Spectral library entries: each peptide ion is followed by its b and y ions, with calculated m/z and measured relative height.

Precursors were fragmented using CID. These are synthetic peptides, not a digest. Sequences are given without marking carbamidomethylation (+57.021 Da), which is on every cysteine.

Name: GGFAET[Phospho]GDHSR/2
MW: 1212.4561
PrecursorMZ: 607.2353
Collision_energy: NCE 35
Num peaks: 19
175.12 2 y1
262.12 42 b3
333.16 21 b4
376.64 2 y6²⁺
399.21 51 y3
441.16 3 y7²⁺
462.20 11 b5
476.68 47 y8²⁺
514.24 17 y4
550.21 52 y9²⁺
571.26 100 y5
578.72 13 y10²⁺
643.21 4 b6
700.23 2 b7
752.27 24 y6
815.26 11 b8
881.31 13 y7
952.32 24 b9
1039.35 4 b10

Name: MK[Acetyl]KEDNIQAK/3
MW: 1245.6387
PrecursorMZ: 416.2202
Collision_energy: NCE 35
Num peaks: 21
147.11 2 y1
218.15 2 y2
230.15 1 y4²⁺
280.15 2 b4²⁺
287.17 2 y5²⁺
302.15 5 b2
337.66 100 b5²⁺
344.68 1 y6²⁺
346.21 5 y3
394.68 6 b6²⁺
409.21 3 y7²⁺
451.23 2 b7²⁺
459.29 10 y4
473.25 13 y8²⁺
515.26 3 b8²⁺
550.77 3 b9²⁺
558.31 35 y9²⁺
559.29 15 b4
573.34 57 y5
674.32 2 b5
688.36 2 y6

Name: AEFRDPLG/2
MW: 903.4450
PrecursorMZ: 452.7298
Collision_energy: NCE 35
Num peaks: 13
189.12 2 y2
201.09 9 b2
286.18 6 y3
348.16 2 b3
358.67 5 b6²⁺
401.20 100 y4
415.21 80 b7²⁺
417.21 5 y7²⁺
504.26 1 b4
557.30 4 y5
619.28 7 b5
704.37 27 y6
716.34 5 b6

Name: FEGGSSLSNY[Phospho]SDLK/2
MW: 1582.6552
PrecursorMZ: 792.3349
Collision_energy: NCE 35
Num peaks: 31
260.20 7 y2
277.12 11 b2
334.14 5 b3
375.22 5 y3
391.16 3 b4
453.68 12 y7²⁺
462.26 11 y4
478.19 4 b5
510.23 2 y8²⁺
553.74 6 y9²⁺
565.23 4 b6
597.26 9 y10²⁺
625.77 4 y11²⁺
654.28 36 y12²⁺
678.31 16 b7
705.29 23 y5
718.80 9 y13²⁺
765.34 29 b8
819.33 26 y6
879.38 3 b9
906.36 100 y7
1019.44 31 y8
1106.48 36 y9
1122.41 9 b10
1193.51 13 y10
1209.45 3 b11
1250.53 12 y11
1307.55 38 y12
1324.47 23 b12
1436.59 3 y13
1437.56 8 b13

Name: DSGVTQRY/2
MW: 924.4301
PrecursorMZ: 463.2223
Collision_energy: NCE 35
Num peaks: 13
182.08 6 y1
203.07 7 b2
260.09 9 b3
338.18 6 y2
359.16 45 b4
362.19 3 y6²⁺
372.69 4 b7²⁺
405.71 4 y7²⁺
567.29 100 y4
588.26 2 b6
666.36 5 y5
723.38 17 y6
744.36 8 b7

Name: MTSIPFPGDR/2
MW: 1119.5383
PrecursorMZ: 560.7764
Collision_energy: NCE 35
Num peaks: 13
233.10 6 b2
320.13 2 b3
344.67 7 y6²⁺
401.22 1 y7²⁺
433.21 19 b4
444.22 7 y4
530.26 2 b5
591.29 2 y5
677.33 3 b6
688.34 100 y6
801.43 3 y7
888.46 13 y8
989.51 1 y9

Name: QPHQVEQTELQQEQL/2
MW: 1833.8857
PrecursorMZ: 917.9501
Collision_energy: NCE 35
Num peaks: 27
260.16 2 y2
363.18 2 b3
389.20 7 y3
517.26 25 y4
590.30 6 b5
645.32 28 y5
659.82 6 b11²⁺
719.35 9 b6
723.85 9 b12²⁺
758.40 28 y6
788.37 36 b13²⁺
805.39 3 y13²⁺
847.41 11 b7
852.40 100 b14²⁺
853.92 16 y14²⁺
887.45 18 y7
948.45 9 b8
988.49 15 y8
1077.50 23 b9
1116.55 12 y9
1190.58 37 b10
1245.60 10 y10
1318.64 40 b11
1344.66 2 y11
1446.70 19 b12
1472.72 2 y12
1575.74 16 b13

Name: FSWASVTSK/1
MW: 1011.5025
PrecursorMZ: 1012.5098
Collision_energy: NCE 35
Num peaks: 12
335.19 55 y3
421.19 11 b3
434.26 44 y4
492.22 25 b4
521.29 100 y5
579.26 23 b5
592.33 68 y6
678.32 25 b6
778.41 84 y7
779.37 27 b7
865.44 15 y8
866.40 21 b8

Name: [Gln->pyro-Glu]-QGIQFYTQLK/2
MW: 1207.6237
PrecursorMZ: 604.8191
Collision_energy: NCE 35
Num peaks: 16
260.20 10 y2
282.14 10 b3
388.26 9 y3
410.20 37 b4
464.25 19 y7²⁺
489.30 53 y4
520.79 5 y8²⁺
549.30 1 y9²⁺
557.27 72 b5
652.37 100 y5
720.34 28 b6
799.43 69 y6
821.38 10 b7
927.49 2 y7
949.44 6 b8
1062.53 22 b9